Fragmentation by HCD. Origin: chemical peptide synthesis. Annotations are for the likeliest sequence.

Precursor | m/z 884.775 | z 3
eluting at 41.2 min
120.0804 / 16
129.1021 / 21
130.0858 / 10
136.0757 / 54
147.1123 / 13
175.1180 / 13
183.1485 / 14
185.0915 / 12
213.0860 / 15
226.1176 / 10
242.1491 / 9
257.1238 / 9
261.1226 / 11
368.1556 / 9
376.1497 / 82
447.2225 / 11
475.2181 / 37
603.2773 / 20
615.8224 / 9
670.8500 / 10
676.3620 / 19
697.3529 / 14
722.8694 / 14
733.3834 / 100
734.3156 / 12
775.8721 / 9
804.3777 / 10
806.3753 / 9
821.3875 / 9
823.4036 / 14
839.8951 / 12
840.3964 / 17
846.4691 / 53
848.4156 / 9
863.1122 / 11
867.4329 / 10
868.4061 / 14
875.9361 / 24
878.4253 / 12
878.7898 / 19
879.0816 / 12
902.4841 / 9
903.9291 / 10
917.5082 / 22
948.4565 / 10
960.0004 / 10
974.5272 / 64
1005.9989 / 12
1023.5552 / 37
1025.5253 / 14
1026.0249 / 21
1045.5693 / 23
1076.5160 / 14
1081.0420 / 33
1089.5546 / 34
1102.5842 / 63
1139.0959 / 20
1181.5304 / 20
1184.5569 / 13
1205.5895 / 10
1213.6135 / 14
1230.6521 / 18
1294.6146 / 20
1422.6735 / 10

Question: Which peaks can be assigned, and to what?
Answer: imm F (120.08), y1-H2O (129.10), y1-NH3 (130.09), imm Y (136.08), y1 (147.11), a2 (185.09), b2 (213.09), internal-LQ (242.15), internal-QQ (257.12), internal-PY (261.12), b3 (376.15), a4 (447.22), b4 (475.22), b5 (603.28), y14^2 (615.82), y15-H2O^2 (670.85), y7 (676.36), y8 (733.38), b6 (734.32), b13^2 (775.87), b14^2 (804.38), b15^2 (839.90), b15^2 M+1 (840.40), y9 (846.47), b16^2 (868.41), y19^2 (902.48), b17^2 (903.93), y10 (917.51), y20^2 (960.00), y11 (974.53), y21^2 (1025.53), y21^2 M+1 (1026.02), y12 (1045.57), y22-NH3^2 (1081.04), y22^2 (1089.55), y13 (1102.58), y23^2 (1139.10), b10 (1181.53), y14-NH3 (1213.61), y14 (1230.65), b11 (1294.61), b12 (1422.67)

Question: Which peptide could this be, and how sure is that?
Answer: {"DPYVQMDKGFLQQGAGALGSSAQGVK": "99%"}

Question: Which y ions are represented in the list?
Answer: y1, y7, y8, y9, y10, y11, y12, y13, y14, y19, y20, y21, y22 and y23.